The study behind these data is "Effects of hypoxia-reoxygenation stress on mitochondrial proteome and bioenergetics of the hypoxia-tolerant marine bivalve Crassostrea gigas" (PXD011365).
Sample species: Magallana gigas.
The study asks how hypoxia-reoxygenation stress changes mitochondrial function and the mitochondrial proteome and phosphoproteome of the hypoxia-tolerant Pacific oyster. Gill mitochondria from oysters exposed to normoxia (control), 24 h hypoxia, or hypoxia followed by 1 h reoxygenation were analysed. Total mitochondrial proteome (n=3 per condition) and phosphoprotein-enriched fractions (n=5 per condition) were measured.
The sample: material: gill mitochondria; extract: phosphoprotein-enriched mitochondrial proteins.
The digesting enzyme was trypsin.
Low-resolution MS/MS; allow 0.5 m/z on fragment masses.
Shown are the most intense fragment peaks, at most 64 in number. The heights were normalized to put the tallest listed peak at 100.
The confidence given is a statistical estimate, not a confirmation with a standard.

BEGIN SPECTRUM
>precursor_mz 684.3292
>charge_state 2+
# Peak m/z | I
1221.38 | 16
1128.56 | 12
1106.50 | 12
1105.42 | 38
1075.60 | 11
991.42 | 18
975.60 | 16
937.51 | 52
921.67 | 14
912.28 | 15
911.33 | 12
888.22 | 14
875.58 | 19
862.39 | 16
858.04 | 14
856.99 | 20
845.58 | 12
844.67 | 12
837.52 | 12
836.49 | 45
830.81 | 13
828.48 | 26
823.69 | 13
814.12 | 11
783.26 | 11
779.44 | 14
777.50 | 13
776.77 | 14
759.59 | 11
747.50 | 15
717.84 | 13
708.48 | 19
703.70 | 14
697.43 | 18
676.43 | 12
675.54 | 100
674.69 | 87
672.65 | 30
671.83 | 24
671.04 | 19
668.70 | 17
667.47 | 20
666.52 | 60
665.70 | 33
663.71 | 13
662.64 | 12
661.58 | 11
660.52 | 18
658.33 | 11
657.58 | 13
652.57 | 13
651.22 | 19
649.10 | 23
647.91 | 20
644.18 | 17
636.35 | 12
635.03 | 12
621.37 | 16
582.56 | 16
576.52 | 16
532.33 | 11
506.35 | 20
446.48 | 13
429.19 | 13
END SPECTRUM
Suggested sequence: AMDITGASDPYVK
Confidence: 0.99
PTMs: none | Matched intensity: 27% | Cleavages seen: 7 of 12 | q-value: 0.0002 | Precursor neutral mass: 1366.644 Da | Residues the ladder does not order: M2-I4, P10-K13
Assignments:
ion	m/z
y4	506.35
b5	532.33
y5	621.37
y12 2+	649.10
precursor-H2O 2+	675.54
y6	708.48
b8	747.50
y7	779.44
y8	836.49
y8 13C	837.52
b9	862.39
y9	937.51